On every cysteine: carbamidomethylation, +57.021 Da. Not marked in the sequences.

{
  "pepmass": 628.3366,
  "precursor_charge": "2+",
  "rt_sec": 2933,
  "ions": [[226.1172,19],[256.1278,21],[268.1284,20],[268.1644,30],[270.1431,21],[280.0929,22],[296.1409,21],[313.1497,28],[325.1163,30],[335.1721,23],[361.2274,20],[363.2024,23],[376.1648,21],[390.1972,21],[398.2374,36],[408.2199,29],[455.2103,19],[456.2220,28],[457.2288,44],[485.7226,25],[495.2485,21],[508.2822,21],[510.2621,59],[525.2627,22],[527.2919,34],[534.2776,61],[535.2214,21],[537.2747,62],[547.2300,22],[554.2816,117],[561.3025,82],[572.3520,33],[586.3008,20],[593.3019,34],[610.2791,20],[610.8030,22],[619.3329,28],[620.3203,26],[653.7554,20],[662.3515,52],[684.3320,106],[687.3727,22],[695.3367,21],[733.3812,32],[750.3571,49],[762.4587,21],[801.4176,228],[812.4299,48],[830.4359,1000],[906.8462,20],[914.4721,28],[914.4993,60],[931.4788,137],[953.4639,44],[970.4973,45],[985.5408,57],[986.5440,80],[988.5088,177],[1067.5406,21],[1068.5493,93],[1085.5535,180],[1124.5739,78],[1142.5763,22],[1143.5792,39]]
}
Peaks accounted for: y4 at 561.30, y5 at 662.35, y6 at 733.38, y7 at 830.44, y8 at 931.48, y9 at 988.51, y10 at 1085.55, y11 at 1142.58, b3 at 268.16, y7-H2O at 812.43, y8-NH3 at 914.47, y9-H2O at 970.50, y10-H2O at 1067.54, y10-NH3 at 1068.55, y10-H2O++ at 534.28, y11-H2O at 1124.57, b5-H2O at 408.22, prec-H2O++ at 619.33, int(PGT) at 256.13, int(TPA) at 270.14, int(GPGT) at 313.15, int(PATW) at 456.22, int(PGTPAT) at 525.26, int(PATWVE) at 684.33
Top hit: LGPGTPATWVEK (confident, 99%)
Mods: none; Share of listed intensity explained: 61%; Bonds covered: 8 of 11

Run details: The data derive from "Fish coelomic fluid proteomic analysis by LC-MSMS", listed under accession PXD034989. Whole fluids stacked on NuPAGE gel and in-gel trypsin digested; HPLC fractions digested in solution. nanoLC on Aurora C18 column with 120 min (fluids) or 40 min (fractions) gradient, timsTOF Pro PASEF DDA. The peptides result from digestion with trypsin. Mass spectrometer: timsTOF Pro.